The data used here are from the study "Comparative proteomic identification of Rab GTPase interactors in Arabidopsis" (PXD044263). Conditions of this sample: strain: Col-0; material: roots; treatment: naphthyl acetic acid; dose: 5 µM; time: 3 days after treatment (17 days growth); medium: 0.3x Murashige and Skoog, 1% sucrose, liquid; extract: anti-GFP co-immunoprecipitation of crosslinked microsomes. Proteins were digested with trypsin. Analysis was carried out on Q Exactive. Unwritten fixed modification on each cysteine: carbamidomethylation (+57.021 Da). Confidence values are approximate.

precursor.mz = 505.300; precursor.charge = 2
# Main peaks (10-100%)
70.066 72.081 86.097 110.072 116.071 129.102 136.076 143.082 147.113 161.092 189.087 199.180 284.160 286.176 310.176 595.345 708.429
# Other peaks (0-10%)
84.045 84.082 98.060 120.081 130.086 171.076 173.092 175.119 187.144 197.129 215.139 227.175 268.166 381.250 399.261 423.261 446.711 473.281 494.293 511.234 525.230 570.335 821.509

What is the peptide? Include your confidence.
STLITALYK - 99%

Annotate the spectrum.
84.08,imm K-NH3
86.10,imm L/I
129.10,y1-H2O
130.09,y1-NH3
136.08,imm Y
147.11,y1
161.09,a2
171.08,b2-H2O
173.09,int. TA
187.14,int. TL-CO
189.09,b2
197.13,int. TL-H2O
199.18,int. LI-CO
215.14,int. TL
227.18,int. LI
268.17,int. ITA-H2O
284.16,b3-H2O
286.18,int. ITA
310.18,y2
399.26,int. LITA
423.26,y3
494.29,y4
595.35,y5
708.43,y6
821.51,y7